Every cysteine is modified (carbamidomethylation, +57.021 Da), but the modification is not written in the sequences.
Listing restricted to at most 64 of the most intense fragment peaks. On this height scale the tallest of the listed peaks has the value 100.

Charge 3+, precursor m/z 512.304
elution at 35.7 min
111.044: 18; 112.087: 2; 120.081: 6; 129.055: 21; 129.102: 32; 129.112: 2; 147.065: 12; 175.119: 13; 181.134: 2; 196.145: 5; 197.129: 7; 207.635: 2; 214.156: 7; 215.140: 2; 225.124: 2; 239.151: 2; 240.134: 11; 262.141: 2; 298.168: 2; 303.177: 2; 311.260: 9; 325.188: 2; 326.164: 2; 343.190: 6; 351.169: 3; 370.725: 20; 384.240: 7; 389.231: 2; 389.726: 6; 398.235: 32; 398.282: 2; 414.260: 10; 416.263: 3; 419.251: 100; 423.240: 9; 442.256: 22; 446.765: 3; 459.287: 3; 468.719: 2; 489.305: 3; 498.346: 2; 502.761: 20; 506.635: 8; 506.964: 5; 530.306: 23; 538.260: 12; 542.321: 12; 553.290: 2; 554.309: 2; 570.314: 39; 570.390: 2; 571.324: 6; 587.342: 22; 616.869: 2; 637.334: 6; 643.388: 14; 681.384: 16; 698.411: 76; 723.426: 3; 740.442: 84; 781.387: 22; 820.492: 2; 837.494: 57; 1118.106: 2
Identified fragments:
175.119,y1 +R
303.177,y2 +Q
416.263,y3 +I
530.306,y4 +N
643.388,y5 +L
740.442,y6 +P
370.725,y6++
837.494,y7 +P
419.251,y7++
343.190,b2 +RW
442.256,b3 +V
570.314,b4 +Q
698.411,b5 +K
398.235,b6++ +P
446.765,b7++ +P
616.869,b10++ +LNI
326.164,b2-NH3
553.290,b4-NH3
681.384,b5-NH3
389.231,b6-H2O++
389.726,b6-NH3++
129.112,a1
414.260,a3
542.321,a4
325.188,int PLN
112.087,imm. R-NH3
Candidates:
1. RWVQKPPLNIQR (0.99)
PTMs: none; Chemical formula: C70H115N23O16; Theoretical neutral mass: 1533.8892 Da; Cleavages seen: 10 of 11; Protein match: Tastin (TROAP, Q12815); Position in protein: 49-60; Neutral mass: 1533.890 Da

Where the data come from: Source species: Homo sapiens. Digestion was done with trypsin. Fragmentation was carried out by HCD.